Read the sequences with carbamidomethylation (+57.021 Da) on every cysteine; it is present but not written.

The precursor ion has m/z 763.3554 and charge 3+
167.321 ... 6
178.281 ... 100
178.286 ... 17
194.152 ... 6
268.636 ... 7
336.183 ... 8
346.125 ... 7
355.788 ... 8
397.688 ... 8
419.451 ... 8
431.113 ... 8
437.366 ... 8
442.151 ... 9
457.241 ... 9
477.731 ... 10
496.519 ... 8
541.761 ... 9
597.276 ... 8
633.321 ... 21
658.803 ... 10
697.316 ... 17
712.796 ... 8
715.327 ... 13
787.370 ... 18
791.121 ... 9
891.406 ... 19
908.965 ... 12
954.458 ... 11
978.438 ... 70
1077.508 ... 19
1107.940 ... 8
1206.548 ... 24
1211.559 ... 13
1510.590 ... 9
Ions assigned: 633.321 y6+, 891.406 y8+, 978.438 y9+, 1077.508 y10+, 1206.548 y11+, 787.370 y15++, 715.327 b6+, 954.458 b9+, 477.731 b9++, 541.761 b10++, 1211.559 b11+, 658.803 y12-H2O++, 697.316 b6-H2O+, 397.688 b7-H2O++, 597.276 b11-H2O++, 346.125 int. SEE, 457.241 int. EKQA
First choice: EEKQAEPAAQEVSEEAQSEAK 90%
Formula: C93H150N26O41 | Theoretical neutral mass: 2287.0452 Da | Explained intensity: 55% | Bonds covered: 7 of 20 | Measured neutral mass: 2287.044 Da | Residues whose order the peaks leave open: E1-E6, P7-A9, A16-K21

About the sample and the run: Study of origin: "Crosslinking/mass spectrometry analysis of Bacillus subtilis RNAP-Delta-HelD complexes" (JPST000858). Sample conditions: organism: Bacillus subtilis; material: purified RNA polymerase complex; genotype: RNAP from helD and rpoE (delta) deletion strain; treatment: none (RNAP alone); extract: SEC-enriched crosslinked peptides; fraction: SEC fraction 8. Enzyme used for proteolysis: trypsin. Spectrometer: Orbitrap Fusion Lumos.